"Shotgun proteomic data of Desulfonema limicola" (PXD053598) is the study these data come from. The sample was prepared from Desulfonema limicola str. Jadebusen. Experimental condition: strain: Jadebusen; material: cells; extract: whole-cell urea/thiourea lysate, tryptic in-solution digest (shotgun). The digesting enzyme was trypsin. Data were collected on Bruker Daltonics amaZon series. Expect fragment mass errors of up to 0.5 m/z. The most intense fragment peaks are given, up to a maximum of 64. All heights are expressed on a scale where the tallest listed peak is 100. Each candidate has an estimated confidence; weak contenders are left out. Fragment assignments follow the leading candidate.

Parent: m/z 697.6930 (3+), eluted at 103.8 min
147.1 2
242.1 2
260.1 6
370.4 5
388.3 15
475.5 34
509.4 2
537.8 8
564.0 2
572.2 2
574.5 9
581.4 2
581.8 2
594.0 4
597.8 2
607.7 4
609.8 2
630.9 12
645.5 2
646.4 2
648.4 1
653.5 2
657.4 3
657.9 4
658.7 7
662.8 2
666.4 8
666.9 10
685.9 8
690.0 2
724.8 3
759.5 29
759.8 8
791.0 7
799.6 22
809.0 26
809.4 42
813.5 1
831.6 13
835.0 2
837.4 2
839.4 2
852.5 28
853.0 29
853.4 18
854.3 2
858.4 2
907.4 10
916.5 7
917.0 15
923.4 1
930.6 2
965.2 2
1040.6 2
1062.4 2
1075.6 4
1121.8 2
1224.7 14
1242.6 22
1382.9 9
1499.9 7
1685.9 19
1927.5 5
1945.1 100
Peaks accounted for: y3 +QLK at 388.3, y4 +S at 475.5, y5 +V at 574.5, y6 +A at 645.5, y8 +AD at 831.6, y9 +V at 930.6, y10^2 +S at 509.4, b10^2 at 537.8, b11^2 +S at 581.4, b12^2 +V at 630.9, b13^2 +A at 666.4, b15^2 +DA at 759.5, b16^2 +V at 809.0, b17^2 +S at 852.5, b19 +QL at 1945.1, y3-H2O at 370.4, b13-H2O^2 at 657.4, b15-H2O at 1499.9, b17-H2O at 1685.9
ID: GGQRPNYDSVSVADAVSQLK (firm)
Modifications: none
Molecular formula: C88H143N27O32
Theoretical neutral mass: 2090.0392 Da
Share of listed intensity explained: 52%
Backbone bonds with an ion: 9 of 19
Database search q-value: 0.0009
Protein match: Phospho-2-dehydro-3-deoxyheptonate aldolase (aroF3, A0A975BA40)
Stretches of unproven order: G1-V10, Q18-L19